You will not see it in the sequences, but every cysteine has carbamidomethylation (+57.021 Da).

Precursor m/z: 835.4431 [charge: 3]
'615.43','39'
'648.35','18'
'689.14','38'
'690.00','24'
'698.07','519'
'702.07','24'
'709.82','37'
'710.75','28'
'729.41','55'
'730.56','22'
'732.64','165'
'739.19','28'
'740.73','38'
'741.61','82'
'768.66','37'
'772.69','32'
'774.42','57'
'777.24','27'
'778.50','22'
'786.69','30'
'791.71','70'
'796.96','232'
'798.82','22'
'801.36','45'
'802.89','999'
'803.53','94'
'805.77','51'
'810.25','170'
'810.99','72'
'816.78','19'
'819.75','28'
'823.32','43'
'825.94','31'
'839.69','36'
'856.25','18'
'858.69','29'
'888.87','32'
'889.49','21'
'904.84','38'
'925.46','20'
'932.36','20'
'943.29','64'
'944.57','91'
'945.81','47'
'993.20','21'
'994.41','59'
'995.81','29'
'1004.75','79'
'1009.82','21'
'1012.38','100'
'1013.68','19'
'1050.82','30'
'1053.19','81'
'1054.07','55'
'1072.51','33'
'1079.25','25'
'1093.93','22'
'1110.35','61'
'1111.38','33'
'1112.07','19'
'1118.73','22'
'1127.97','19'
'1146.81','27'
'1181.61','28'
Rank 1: IATISLES[Phospho]KSPPKTLENGGGLVGR, probability 55% or IATISLESKS[Phospho]PPKTLENGGGLVGR, probability 25% or IATIS[Phospho]LESKSPPKTLENGGGLVGR, probability 10%
Fragment assignments (top candidate):
'615.43','39' "y7"
'648.35','18' "?"
'689.14','38' "?"
'690.00','24' "?"
'698.07','519' "y14^2"
'702.07','24' "?"
'709.82','37' "?"
'710.75','28' "?"
'729.41','55' "y8"
'730.56','22' "y8 M+1"
'732.64','165' "y15-H2O^2"
'739.19','28' "?"
'740.73','38' "?"
'741.61','82' "y15^2"
'768.66','37' "?"
'772.69','32' "?"
'774.42','57' "?"
'777.24','27' "?"
'778.50','22' "?"
'786.69','30' "?"
'791.71','70' "?"
'796.96','232' "?"
'798.82','22' "?"
'801.36','45' "?"
'802.89','999' "prec-H3PO4^3"
'803.53','94' "?"
'805.77','51' "?"
'810.25','170' "?"
'810.99','72' "?"
'816.78','19' "?"
'819.75','28' "?"
'823.32','43' "?"
'825.94','31' "?"
'839.69','36' "?"
'856.25','18' "?"
'858.69','29' "?"
'888.87','32' "?"
'889.49','21' "?"
'904.84','38' "?"
'925.46','20' "?"
'932.36','20' "?"
'943.29','64' "?"
'944.57','91' "y18-H2O^2"
'945.81','47' "?"
'993.20','21' "?"
'994.41','59' "?"
'995.81','29' "?"
'1004.75','79' "?"
'1009.82','21' "?"
'1012.38','100' "?"
'1013.68','19' "?"
'1050.82','30' "?"
'1053.19','81' "?"
'1054.07','55' "?"
'1072.51','33' "y11"
'1079.25','25' "?"
'1093.93','22' "?"
'1110.35','61' "?"
'1111.38','33' "?"
'1112.07','19' "?"
'1118.73','22' "?"
'1127.97','19' "?"
'1146.81','27' "?"
'1181.61','28' "?"

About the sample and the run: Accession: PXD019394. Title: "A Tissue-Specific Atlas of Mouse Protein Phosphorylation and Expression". Source organism: Mus musculus. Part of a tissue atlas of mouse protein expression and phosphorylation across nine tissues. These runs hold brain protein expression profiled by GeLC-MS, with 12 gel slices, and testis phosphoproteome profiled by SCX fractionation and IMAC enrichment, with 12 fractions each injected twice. Sample conditions: run type: fraction series; material: testis; extract: phosphopeptides, SCX-IMAC enrichment; fraction: 10. Digestion enzyme: trypsin. The fragmentation method was CID, and the measurements were made on LTQ Orbitrap. Fragments were measured at unit resolution, so match them within 0.5 m/z.